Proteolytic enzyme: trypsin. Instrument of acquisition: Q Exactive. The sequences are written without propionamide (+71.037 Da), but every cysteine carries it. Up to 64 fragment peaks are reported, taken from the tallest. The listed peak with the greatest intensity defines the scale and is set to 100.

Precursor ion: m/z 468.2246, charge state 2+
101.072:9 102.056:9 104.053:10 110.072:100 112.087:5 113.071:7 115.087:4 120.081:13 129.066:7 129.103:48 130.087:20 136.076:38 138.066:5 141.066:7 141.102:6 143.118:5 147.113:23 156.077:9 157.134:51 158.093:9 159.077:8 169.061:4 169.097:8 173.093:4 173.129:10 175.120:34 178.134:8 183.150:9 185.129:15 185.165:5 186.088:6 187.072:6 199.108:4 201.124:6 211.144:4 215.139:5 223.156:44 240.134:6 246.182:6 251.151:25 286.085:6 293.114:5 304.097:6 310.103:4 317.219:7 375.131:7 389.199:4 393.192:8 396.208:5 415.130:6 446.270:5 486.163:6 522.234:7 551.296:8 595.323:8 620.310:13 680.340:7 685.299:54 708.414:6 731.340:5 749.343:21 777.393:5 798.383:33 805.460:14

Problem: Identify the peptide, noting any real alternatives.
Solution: HLYEMSR - confident, 98%

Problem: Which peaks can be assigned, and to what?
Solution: 175.120 y1 +R, 393.192 y3 +MS, 522.234 y4 +E, 685.299 y5 +Y, 798.383 y6 +L, 251.151 b2 +HL, 158.093 y1-17, 396.208 b3-18, 223.156 a2, 293.114 YE internal, 102.056 imm(E), 104.053 imm(M), 110.072 imm(H), 112.087 imm(R-17), 136.076 imm(Y)

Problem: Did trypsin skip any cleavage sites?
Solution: No site was missed.

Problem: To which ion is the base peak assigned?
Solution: The ion observed at m/z 110.072 is imm(H). It represents the immonium ion of histidine.

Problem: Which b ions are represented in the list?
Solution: b2.

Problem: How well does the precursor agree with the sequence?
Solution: Theoretical m/z = 468.2238, thus error = +1.7 ppm.